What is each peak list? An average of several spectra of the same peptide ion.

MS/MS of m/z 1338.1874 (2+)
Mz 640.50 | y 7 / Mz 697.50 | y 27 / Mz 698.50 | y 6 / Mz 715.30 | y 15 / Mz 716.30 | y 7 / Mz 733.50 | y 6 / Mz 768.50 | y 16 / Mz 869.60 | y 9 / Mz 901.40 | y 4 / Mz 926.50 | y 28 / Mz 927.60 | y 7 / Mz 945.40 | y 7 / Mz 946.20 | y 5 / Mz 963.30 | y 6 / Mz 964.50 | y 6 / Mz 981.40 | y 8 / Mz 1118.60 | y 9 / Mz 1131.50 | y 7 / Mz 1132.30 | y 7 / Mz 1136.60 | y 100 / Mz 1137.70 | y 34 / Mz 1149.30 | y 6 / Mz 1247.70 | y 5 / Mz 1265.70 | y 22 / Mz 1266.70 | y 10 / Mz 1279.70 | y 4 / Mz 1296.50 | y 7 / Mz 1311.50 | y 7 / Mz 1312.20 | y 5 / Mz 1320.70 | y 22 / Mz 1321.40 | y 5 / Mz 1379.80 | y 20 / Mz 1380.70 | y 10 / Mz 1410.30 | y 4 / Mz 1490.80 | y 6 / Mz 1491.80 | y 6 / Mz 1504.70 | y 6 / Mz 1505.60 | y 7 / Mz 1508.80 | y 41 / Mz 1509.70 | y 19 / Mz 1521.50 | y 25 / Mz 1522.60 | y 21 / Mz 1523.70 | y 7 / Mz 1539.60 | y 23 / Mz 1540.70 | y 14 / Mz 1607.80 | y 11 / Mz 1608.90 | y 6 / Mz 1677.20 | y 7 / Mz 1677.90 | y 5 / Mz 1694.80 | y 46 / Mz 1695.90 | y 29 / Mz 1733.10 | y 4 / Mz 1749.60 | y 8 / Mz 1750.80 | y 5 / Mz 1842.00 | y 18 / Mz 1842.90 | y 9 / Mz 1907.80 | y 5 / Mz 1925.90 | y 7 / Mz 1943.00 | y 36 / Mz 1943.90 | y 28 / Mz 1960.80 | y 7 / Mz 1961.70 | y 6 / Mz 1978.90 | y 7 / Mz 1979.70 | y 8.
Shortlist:
#1 EYNVNITFSVENEPLGTAGPLALAR (confidence 99%)
Mods: none
Theoretical neutral mass: 2674.3602 Da
Intensity explained: 80%
Backbone bonds with an ion: 13 of 24
Protein match: Mannose-1-phosphate guanyltransferase (mpg1, O74484)
Protein's organism: Schizosaccharomyces pombe
Stretches of unproven order: E1-I6, P14-L15, P20-R25
Fragment matches: 1136.60 is y_12; 1694.80 is y_17; 1508.80 is y_15; 1943.00 is y_19; 1137.70 is y_12 isotope; 1695.90 is y_17 isotope; 926.50 is y_10; 1943.90 is y_19 isotope; 697.50 is y_7; 1521.50 is b_13-H2O; 1539.60 is b_13; 1265.70 is y_13; 1379.80 is y_14; 1509.70 is y_15 isotope; 1842.00 is y_18; 768.50 is y_8; 715.30 is b_6-H2O; 1540.70 is b_13 isotope; 1607.80 is y_16; 1266.70 is y_13 isotope; 1380.70 is y_14 isotope; 1842.90 is y_18 isotope; 869.60 is y_9; 1118.60 is y_12-H2O; 981.40 is b_8; 927.60 is y_10 isotope; 1978.90 is b_18; 1960.80 is b_18-H2O; 1296.50 is b_11; 640.50 is y_6; 1925.90 is y_19-NH3; 1961.70 is b_18-H2O isotope; 698.50 is y_7 isotope; 1490.80 is y_15-H2O; 1608.90 is y_16 isotope; 964.50 is b_8-NH3; 733.50 is b_6; 1907.80 is b_17; 1247.70 is y_13-H2O; 1677.90 is y_17-NH3; 1279.70 is b_11-NH3

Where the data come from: Taxon: Schizosaccharomyces pombe. Fragmented by CID. MS2 resolution: low (0.5 m/z tolerance).